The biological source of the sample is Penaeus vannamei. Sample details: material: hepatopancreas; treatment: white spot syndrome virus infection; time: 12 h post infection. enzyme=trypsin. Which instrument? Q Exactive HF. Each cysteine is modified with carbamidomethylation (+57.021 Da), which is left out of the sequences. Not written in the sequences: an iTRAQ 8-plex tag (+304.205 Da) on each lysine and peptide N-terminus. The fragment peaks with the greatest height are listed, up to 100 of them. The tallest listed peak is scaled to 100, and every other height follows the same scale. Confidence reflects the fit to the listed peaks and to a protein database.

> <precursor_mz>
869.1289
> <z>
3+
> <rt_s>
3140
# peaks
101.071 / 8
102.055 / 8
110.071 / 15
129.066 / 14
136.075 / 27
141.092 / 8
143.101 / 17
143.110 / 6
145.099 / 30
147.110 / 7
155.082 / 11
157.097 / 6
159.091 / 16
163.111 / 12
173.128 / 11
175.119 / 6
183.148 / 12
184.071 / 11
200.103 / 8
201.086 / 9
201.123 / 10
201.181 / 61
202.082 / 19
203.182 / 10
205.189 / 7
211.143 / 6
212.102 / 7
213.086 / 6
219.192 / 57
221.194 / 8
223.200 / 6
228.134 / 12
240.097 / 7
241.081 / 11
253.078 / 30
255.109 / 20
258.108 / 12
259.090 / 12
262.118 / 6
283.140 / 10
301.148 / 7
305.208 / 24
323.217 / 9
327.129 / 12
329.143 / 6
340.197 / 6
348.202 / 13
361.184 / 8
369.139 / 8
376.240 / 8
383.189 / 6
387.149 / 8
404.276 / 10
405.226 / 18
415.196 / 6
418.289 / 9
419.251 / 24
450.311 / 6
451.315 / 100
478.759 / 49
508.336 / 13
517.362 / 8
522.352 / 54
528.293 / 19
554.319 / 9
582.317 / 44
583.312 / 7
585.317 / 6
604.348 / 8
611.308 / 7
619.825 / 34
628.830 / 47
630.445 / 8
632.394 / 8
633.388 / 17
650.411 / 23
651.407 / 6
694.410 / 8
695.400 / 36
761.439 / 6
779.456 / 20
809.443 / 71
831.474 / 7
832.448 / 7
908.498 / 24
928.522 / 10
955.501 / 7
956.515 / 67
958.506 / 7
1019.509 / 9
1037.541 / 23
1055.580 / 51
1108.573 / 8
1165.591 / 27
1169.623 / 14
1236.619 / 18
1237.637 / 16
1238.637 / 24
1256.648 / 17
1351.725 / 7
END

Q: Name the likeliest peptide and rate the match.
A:
1. NYINFVNSLAGAEEEQAK [99%]

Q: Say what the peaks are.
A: 101.071 [imm. Q] | 102.055 [imm. E] | 129.066 [internal AG] | 136.075 [imm. Y] | 173.128 [internal SL-CO] | 184.071 [internal NS-H2O] | 200.103 [internal QA] | 201.086 [internal AE] | 201.123 [internal SL] | 202.082 [internal NS] | 228.134 [internal IN] | 240.097 [internal EQ-H2O] | 241.081 [internal EE-H2O] | 258.108 [internal EQ] | 259.090 [internal EE] | 262.118 [internal NF] | 283.140 [internal VNS-H2O] | 301.148 [internal VNS] | 329.143 [internal EQA] | 361.184 [internal NFV] | 369.139 [internal EEQ-H2O] | 387.149 [internal EEQ] | 419.251 [b1+] | 451.315 [y1+] | 522.352 [y2+] | 554.319 [a2+] | 582.317 [b2+] | 633.388 [y3-NH3+] | 650.411 [y3+] | 695.400 [b3+] | 761.439 [y4-H2O+] | 779.456 [y4+] | 809.443 [b4+] | 908.498 [y5+] | 928.522 [a5+] | 956.515 [b5+] | 1037.541 [y6+] | 1055.580 [b6+] | 1108.573 [y7+] | 1165.591 [y8+] | 1169.623 [b7+] | 1236.619 [y9+] | 1238.637 [b8-H2O+] | 1256.648 [b8+] | 1351.725 [b9-H2O+]

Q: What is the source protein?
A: Peroxisomal 3,2-trans-enoyl-CoA isomerase (C7M84_006558, A0A3R7P449), residues 117 to 134 (other genes whose proteins hold it: 1).

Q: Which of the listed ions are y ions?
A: y1, y2, y3, y4, y5, y6, y7, y8 and y9.

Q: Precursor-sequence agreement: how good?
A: The mass error is +0.1 ppm, as the calculated m/z is 869.1288.

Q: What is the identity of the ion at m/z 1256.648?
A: Identity of m/z 1256.648: b8+ - the first 8 residues (NYINFVNS), charge 1+.